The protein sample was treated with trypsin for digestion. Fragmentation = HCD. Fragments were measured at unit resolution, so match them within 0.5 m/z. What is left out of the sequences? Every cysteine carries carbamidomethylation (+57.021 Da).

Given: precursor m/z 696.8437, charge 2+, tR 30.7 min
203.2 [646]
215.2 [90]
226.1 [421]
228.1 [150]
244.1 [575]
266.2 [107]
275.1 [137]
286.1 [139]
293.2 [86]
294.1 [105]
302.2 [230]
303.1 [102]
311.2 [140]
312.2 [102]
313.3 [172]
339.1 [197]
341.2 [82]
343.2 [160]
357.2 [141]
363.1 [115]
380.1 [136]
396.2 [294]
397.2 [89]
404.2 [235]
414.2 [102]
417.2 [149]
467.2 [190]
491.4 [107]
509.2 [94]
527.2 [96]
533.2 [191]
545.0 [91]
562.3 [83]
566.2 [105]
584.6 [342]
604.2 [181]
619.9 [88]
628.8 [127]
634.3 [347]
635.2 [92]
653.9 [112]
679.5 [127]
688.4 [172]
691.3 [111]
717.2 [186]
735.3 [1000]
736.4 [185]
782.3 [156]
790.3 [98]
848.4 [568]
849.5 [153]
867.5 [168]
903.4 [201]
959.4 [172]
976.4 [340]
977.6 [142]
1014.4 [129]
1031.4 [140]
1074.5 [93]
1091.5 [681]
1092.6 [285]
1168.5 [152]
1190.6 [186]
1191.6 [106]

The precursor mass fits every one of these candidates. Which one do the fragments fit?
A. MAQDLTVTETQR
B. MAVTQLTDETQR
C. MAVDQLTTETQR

MAVDQLTTETQR, listed as C.

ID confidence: 99%
Fragment matches:
m/z 203.2: b2
m/z 286.1: y2-NH3
m/z 302.2: b3
m/z 303.1: y2
m/z 404.2: y3
m/z 417.2: b4
m/z 527.2: b5-H2O
m/z 533.2: y4
m/z 634.3: y5
m/z 635.2: y5 isotope
m/z 735.3: y6
m/z 736.4: y6 isotope
m/z 848.4: y7
m/z 849.5: y7 isotope
m/z 959.4: y8-NH3
m/z 976.4: y8
m/z 977.6: y8 isotope
m/z 1074.5: y9-NH3
m/z 1091.5: y9
m/z 1092.6: y9 isotope
m/z 1190.6: y10
m/z 1191.6: y10 isotope